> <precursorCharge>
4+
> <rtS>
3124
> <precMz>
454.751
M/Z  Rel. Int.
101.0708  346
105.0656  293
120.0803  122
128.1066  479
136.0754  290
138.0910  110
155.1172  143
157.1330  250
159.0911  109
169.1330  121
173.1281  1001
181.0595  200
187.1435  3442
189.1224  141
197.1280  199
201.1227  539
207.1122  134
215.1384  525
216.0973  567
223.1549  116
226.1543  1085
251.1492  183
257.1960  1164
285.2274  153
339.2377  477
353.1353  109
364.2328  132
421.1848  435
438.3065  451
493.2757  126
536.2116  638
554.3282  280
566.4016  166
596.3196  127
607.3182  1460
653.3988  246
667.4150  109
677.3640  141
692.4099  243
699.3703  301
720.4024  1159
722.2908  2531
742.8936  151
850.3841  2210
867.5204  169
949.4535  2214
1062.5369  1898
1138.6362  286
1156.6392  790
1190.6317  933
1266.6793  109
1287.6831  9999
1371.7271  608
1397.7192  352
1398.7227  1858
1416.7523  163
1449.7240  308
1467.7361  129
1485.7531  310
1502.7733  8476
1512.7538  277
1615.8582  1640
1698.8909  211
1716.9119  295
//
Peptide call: VTLSQPKIVKWDRDM (99%)
Theoretical neutral mass: 1814.9713 Da; Intensity explained: 80%; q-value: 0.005; Protein match: Beta-2-microglobulin (B2M, P61769); Observed mass: 1814.975 Da; Order taken from the database: S4-Q5, R13-M15
Annotation: imm. Q (101.07) | imm. W (159.09) | a2 (173.13) | int TL-CO (187.14) | int TL-H2O (197.13) | b2 (201.12) | int TL (215.14) | int SQ (216.10) | int PK (226.15) | int PKI (339.24) | y5-NH3^2+ (353.14) | y3 (421.18) | int PKIV (438.31) | y4 (536.21) | int PKIVK (566.40) | y11-H2O^2+ (699.37) | y5 (722.29) | y6 (850.38) | b8 (867.52) | y7 (949.45) | y8 (1062.54) | y9 (1190.63) | y10 (1287.68) | y11-H2O (1397.72) | y11-NH3 (1398.72) | y12-NH3 (1485.75) | y12 (1502.77) | y13 (1615.86) | y14-H2O (1698.89) | y14 (1716.91)

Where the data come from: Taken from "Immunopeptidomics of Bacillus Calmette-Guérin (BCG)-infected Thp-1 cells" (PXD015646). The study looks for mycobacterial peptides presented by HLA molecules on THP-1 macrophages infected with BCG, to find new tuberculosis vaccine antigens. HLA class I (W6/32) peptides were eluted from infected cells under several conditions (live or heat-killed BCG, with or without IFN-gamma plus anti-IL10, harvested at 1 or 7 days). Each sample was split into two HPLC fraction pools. Experimental condition: organism: Homo sapiens infected with Mycobacterium bovis BCG; strain: THP-1; material: macrophage-like cells (PMA-differentiated); treatment: infection with BCG-GFP; extract: HLA class I-bound peptides (W6/32 immunoprecipitation); fraction: pooled odd HPLC fractions. The peptides were analyzed without enzymatic digestion. Instrument for these spectra: Orbitrap Fusion Lumos.